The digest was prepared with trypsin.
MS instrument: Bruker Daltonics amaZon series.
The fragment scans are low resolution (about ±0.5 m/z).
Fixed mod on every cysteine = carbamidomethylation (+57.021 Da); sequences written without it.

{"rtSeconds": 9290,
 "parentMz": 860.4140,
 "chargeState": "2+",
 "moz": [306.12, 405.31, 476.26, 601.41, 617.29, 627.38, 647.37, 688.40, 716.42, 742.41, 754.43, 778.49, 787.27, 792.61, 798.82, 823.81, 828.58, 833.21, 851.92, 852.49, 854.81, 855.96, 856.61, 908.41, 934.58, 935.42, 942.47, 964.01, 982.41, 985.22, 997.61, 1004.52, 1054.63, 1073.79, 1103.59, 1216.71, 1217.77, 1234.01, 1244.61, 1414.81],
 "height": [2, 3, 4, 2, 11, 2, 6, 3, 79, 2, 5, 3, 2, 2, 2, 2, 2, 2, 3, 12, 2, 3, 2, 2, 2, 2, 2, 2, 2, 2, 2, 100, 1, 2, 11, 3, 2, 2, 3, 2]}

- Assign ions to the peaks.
  y3 at 405.31, b6 at 617.29, y6 at 647.37, a7 at 688.40, b7 at 716.42, y7 at 778.49, y9 at 1004.52, y10 at 1103.59, y11 at 1216.71, y11 M+1 at 1217.77, b12 at 1244.61, b14 at 1414.81

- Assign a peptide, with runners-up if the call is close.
  - AVDAFLVPEMGNAVMR: confident

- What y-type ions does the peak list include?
  y3, y6, y7, y9, y10 and y11.

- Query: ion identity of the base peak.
  The peak at m/z 1004.52 is assigned to y9, which represents the last 9 residues (PEMGNAVMR), charge 1+.

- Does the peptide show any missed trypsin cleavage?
  There are none.

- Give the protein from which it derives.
  Methylenetetrahydrofolate reductase (metF-1, A0A5K7Z4T8, Desulfosarcina widdelii), residues 39 to 54.